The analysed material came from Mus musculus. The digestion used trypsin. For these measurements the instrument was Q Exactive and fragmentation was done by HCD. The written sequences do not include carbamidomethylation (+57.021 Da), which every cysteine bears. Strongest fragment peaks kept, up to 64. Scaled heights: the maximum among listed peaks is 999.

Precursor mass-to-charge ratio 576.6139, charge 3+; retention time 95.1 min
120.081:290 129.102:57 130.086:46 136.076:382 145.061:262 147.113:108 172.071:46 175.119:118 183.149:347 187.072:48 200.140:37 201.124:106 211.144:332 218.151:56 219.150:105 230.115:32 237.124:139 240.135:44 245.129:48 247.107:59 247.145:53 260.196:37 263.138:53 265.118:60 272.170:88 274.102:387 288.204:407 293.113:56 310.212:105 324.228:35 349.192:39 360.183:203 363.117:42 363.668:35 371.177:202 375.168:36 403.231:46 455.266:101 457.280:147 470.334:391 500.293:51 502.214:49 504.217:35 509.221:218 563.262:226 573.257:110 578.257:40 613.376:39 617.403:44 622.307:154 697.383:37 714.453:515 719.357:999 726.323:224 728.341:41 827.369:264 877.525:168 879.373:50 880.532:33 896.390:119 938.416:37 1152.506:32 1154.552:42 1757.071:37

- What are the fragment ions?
    120.08 F immonium
  129.10 y1-H2O
  130.09 y1-NH3
  136.08 Y immonium
  147.11 y1
  200.14 y2-H2O
  201.12 y2-NH3
  218.15 y2
  237.12 a2
  247.11 b2-H2O
  265.12 b2
  324.23 LPI internal
  349.19 y3
  360.18 y6^2
  363.12 CMA internal
  371.18 PIC internal
  375.17 b3-H2O
  502.21 PICM internal
  509.22 y4
  578.26 b5
  622.31 y5
  719.36 y6
  879.37 b8-NH3
  896.39 b8

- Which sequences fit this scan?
  YTQQGFGNLPICMAK (prob. 99%)

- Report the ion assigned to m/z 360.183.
  m/z 360.183 corresponds to y6^2, i.e. the last 6 residues (PICMAK), charge 2+.

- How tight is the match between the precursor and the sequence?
  With a calculated m/z of 576.6130, the error comes to +1.6 ppm.